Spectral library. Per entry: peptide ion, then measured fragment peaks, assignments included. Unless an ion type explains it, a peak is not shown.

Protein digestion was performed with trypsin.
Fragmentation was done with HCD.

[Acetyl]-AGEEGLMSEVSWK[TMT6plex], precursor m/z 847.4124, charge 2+
159.091	10	Imm-W
171.075	11	b2
230.169	100	whole tag
298.101	12	int. GEE-H2O
300.117	26	b3
316.112	22	int. GEE
373.133	23	int. GEEG
376.273	79	y1
429.159	26	b4
486.180	40	b5
562.351	25	y2
649.383	44	y3
748.450	25	y4
877.490	8	y5
964.524	25	y6
1095.564	19	y7
How sure: confident

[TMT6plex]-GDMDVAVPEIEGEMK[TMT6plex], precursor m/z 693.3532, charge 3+
169.060	7	int. EG-H2O
187.070	6	int. EG
197.127	8	int. VP
199.106	23	int. PE-CO
215.138	8	int. EI-CO
227.101	62	int. PE
230.169	35	whole tag
243.133	7	int. EI
340.184	13	int. PEI
376.273	41	y1
402.216	9	b2
507.313	31	y2
533.254	6	b3
636.355	9	y3
648.281	99	b4
719.353	12	a5
747.349	61	b5
773.407	9	y12 2+
790.389	16	a6
804.407	7	y5-H2O
818.386	100	b6
822.416	29	y5
889.459	10	a7
917.452	33	b7
935.498	16	y6
1064.548	8	y7
1161.594	16	y8
How sure: confident

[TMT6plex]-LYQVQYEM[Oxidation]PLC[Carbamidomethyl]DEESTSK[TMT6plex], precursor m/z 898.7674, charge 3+
133.042	10	Imm-C(cam)
136.075	46	Imm-Y
183.148	30	int. PL-CO
211.143	14	int. PL
230.169	94	whole tag
276.063	10	int. C[Carbamidomethyl]D
277.084	9	int. EM[Oxidation]
293.111	13	int. YE
315.257	19	a1
343.252	29	b1
371.172	10	int. PLC[Carbamidomethyl]
376.273	42	y1
405.105	7	int. C[Carbamidomethyl]DE
422.135	8	int. YEM[Oxidation]-H2O
440.146	7	int. YEM[Oxidation]
463.305	35	y2
486.199	12	int. PLC[Carbamidomethyl]D
506.314	25	b2
564.351	27	y3
606.376	8	a3
634.371	94	b3
651.382	53	y4
705.444	15	a4
733.439	69	b4
762.413	8	y5-H2O
780.431	22	y5
833.502	15	a5
861.495	100	b5
891.451	12	y6-H2O
909.465	20	y6
996.561	10	a6
1024.490	20	y7
1024.562	27	b6
1125.604	8	a7
1153.600	48	b7
1184.521	31	y8
1236.643	12	b8-CH4SO
1300.636	12	b8
1394.656	17	y10
How sure: confident

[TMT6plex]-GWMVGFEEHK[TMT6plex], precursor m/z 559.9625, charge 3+
110.070	58	Imm-H
120.080	72	Imm-F
159.090	6	Imm-W
177.101	7	int. GF-CO
205.096	3	int. GF
230.169	60	whole tag
257.169	45	y2 2+
287.190	11	b1
312.685	6	y3-H2O 2+
376.273	100	y1
377.206	3	y4-H2O 2+
445.273	13	a2
473.268	30	b2
495.320	3	y2-H2O
513.331	67	y2
576.312	10	a3
604.307	47	b3
624.361	4	y3-H2O
642.372	7	y3
675.379	5	a4
703.374	16	b4
753.405	3	y4-H2O
760.395	33	b5
771.414	5	y4
879.467	7	a6
907.461	5	b6
975.501	4	y6
1036.504	5	b7
How sure: confident